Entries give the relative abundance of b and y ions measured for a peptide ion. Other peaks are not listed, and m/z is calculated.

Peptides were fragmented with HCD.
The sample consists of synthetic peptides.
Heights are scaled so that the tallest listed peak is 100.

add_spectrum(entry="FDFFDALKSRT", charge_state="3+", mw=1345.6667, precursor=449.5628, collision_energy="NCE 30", mass_to_charge=np.array([246.150, 263.103, 276.167, 302.692, 338.211, 363.199, 395.725, 410.171, 469.259, 491.294, 542.793, 600.306, 604.378, 675.415, 790.442, 937.510]), rel=np.array([3, 83, 4, 5, 26, 39, 36, 27, 86, 63, 100, 95, 40, 44, 78, 26]), ion=["y4 2+", "b2", "y2", "y5 2+", "y6 2+", "y3", "y7 2+", "b3", "y8 2+", "y4", "y9 2+", "y10 2+", "y5", "y6", "y7", "y8"])

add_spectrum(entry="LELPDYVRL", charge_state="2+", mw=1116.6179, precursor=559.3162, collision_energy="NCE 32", mass_to_charge=np.array([132.102, 243.134, 288.203, 356.218, 381.711, 387.271, 438.253, 550.335, 665.362, 762.414, 830.429, 875.499, 986.531, 1004.541]), rel=np.array([6, 69, 2, 4, 31, 2, 4, 16, 14, 100, 3, 28, 2, 7]), ion=["y1", "b2", "y2", "b3", "y6 2+", "y3", "y7 2+", "y4", "y5", "y6", "b7", "y7", "b8", "y8"])

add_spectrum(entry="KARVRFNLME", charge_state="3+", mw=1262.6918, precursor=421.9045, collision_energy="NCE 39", mass_to_charge=np.array([148.060, 200.139, 279.101, 306.209, 356.240, 379.743, 405.202, 436.764, 493.306, 558.827, 872.521]), rel=np.array([39, 1, 2, 5, 2, 5, 1, 100, 10, 2, 3]), ion=["y1", "b2", "y2", "b5 2+", "b3", "b6 2+", "y6 2+", "b7 2+", "b8 2+", "b9 2+", "b7"])

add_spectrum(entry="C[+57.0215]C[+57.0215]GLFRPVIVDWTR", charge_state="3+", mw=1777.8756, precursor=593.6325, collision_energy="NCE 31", mass_to_charge=np.array([175.119, 276.167, 321.069, 378.090, 397.675, 462.246, 495.736, 552.278, 571.327, 577.273, 644.862, 676.341, 701.404, 729.914, 789.425, 809.930, 985.547, 1103.549]), rel=np.array([4, 1, 9, 7, 4, 15, 4, 1, 8, 11, 25, 12, 12, 100, 7, 28, 10, 1]), ion=["y1", "y2", "b2", "b3", "b6 2+", "y3", "b8 2+", "b9 2+", "y9 2+", "y4", "y10 2+", "y5", "y11 2+", "y12 2+", "y6", "y13 2+", "y8", "b9"])

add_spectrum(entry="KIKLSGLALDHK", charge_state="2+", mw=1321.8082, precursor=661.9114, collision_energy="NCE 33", mass_to_charge=np.array([147.113, 242.186, 284.172, 370.281, 399.199, 477.274, 483.365, 512.283, 520.329, 541.322, 570.397, 583.320, 588.859, 597.864, 627.419, 696.404, 740.503, 753.425, 811.540, 840.457, 924.624, 953.541, 1039.651, 1081.636, 1176.710, 1194.720]), rel=np.array([37, 34, 100, 14, 17, 16, 10, 11, 2, 48, 7, 12, 17, 26, 2, 4, 6, 22, 4, 63, 6, 54, 34, 39, 6, 13]), ion=["y1", "b2", "y2", "b3", "y3", "y9 2+", "b4", "y4", "b10 2+", "y10 2+", "b5", "y5", "b11 2+", "y11 2+", "b6", "y6", "b7", "y7", "b8", "y8", "b9", "y9", "b10", "y10", "b11", "y11"])

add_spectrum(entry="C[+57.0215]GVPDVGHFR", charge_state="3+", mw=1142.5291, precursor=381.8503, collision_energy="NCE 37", mass_to_charge=np.array([175.119, 218.059, 230.127, 258.638, 308.172, 317.128, 322.187, 414.212, 459.246, 516.268, 615.336, 730.363, 827.416]), rel=np.array([100, 55, 23, 18, 7, 30, 40, 9, 16, 83, 64, 60, 10]), ion=["y1", "b2", "y3 2+", "y4 2+", "y5 2+", "b3", "y2", "y7 2+", "y3", "y4", "y5", "y6", "y7"])

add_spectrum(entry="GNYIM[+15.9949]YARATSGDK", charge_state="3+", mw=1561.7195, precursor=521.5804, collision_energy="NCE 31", mass_to_charge=np.array([147.113, 172.072, 262.140, 319.161, 335.135, 367.693, 406.193, 484.743, 507.241, 558.261, 578.278, 614.803, 696.335, 734.379, 805.416, 968.480, 1115.515]), rel=np.array([9, 20, 2, 2, 9, 2, 3, 19, 1, 100, 2, 52, 38, 1, 2, 3, 1]), ion=["y1", "b2", "y2", "y3", "b3", "y7 2+", "y4", "y9 2+", "y5", "y10 2+", "y6", "y11 2+", "y12 2+", "y7", "y8", "y9", "y10"])

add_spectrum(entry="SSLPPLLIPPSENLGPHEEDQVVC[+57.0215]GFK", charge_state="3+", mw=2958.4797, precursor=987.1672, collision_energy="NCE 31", mass_to_charge=np.array([147.113, 175.071, 294.181, 351.203, 482.261, 511.233, 595.345, 610.302, 708.429, 722.830, 751.341, 821.513, 837.429, 952.456, 972.941, 1021.468, 1069.994, 1081.498, 1126.536, 1444.653, 1501.674]), rel=np.array([2, 1, 2, 7, 1, 15, 4, 11, 6, 2, 2, 2, 6, 7, 1, 8, 100, 5, 8, 2, 6]), ion=["y1", "b2", "y2", "y3", "b5", "y4", "b6", "y5", "b7", "y12 2+", "y13 2+", "b8", "y7", "y8", "y17 2+", "y18 2+", "y19 2+", "y9", "y20 2+", "y12", "y13"])

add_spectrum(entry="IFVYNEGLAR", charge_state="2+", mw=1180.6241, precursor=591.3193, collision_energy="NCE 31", mass_to_charge=np.array([175.119, 246.156, 261.160, 330.177, 359.240, 360.228, 411.709, 416.262, 461.243, 534.777, 545.304, 659.347, 822.410, 823.398, 921.479, 1068.547]), rel=np.array([4, 3, 72, 1, 1, 9, 1, 17, 1, 1, 10, 37, 92, 31, 100, 20]), ion=["y1", "y2", "b2", "y6 2+", "y3", "b3", "y7 2+", "y4", "y8 2+", "y9 2+", "y5", "y6", "y7", "b7", "y8", "y9"])

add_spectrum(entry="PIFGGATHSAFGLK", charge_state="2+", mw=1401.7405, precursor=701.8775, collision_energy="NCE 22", mass_to_charge=np.array([147.113, 211.144, 260.197, 317.218, 358.213, 415.234, 464.287, 472.255, 535.324, 543.293, 572.283, 596.809, 622.356, 628.825, 644.340, 653.351, 759.415, 781.399, 860.462, 939.468, 988.521, 1045.542, 1192.611, 1256.642]), rel=np.array([12, 38, 5, 9, 14, 5, 6, 5, 4, 10, 7, 100, 6, 10, 9, 19, 9, 7, 14, 9, 13, 30, 37, 6]), ion=["y1", "b2", "y2", "y3", "b3", "b4", "y4", "b5", "y5", "b6", "b12 2+", "y12 2+", "y6", "b13 2+", "b7", "y13 2+", "y7", "b8", "y8", "b10", "y10", "y11", "y12", "b13"])

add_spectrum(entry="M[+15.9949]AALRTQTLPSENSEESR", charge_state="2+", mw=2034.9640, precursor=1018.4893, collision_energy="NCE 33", mass_to_charge=np.array([175.119, 219.080, 262.151, 290.117, 391.194, 721.311, 873.935, 889.456, 944.972, 1002.540, 1034.438, 1147.523, 1248.570, 1315.667, 1477.677]), rel=np.array([35, 5, 89, 7, 34, 50, 8, 7, 36, 38, 100, 27, 8, 10, 16]), ion=["y1", "b2", "y2", "b3", "y3", "y6", "y15 2+", "b8", "y17 2+", "b9", "y9", "y10", "y11", "b12", "y13"])

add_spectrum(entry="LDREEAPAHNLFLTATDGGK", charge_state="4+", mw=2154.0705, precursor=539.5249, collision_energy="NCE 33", mass_to_charge=np.array([131.081, 147.113, 204.134, 229.118, 261.156, 376.183, 378.516, 477.230, 510.249, 548.267, 567.270, 623.812, 632.315, 643.305, 649.315, 697.347, 714.342, 721.375, 753.889, 762.399, 882.432]), rel=np.array([5, 21, 8, 5, 33, 21, 6, 48, 26, 38, 88, 100, 7, 11, 46, 68, 16, 6, 14, 12, 12]), ion=["y3 2+", "y1", "y2", "b2", "y3", "y4", "b10 3+", "y5", "b9 2+", "y6", "b10 2+", "b11 2+", "b17 3+", "b5", "y7", "b12 2+", "b6", "y14 2+", "b13 2+", "y8", "b8"])

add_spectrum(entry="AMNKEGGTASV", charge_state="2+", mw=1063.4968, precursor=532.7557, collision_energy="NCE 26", mass_to_charge=np.array([118.086, 203.085, 205.118, 276.155, 317.128, 395.182, 430.700, 431.717, 434.225, 445.223, 474.216, 491.246, 497.237, 574.265, 620.289, 631.287, 688.308, 748.384, 789.356, 860.393, 862.427, 947.425, 993.467]), rel=np.array([23, 33, 100, 8, 7, 6, 14, 3, 1, 6, 23, 4, 9, 8, 7, 7, 6, 17, 24, 65, 97, 26, 3]), ion=["y1", "b2", "y2", "y3", "b3", "b8 2+", "b9 2+", "y9 2+", "y5", "b4", "b10 2+", "y6", "y10 2+", "b5", "y7", "b6", "b7", "y8", "b8", "b9", "y9", "b10", "y10"])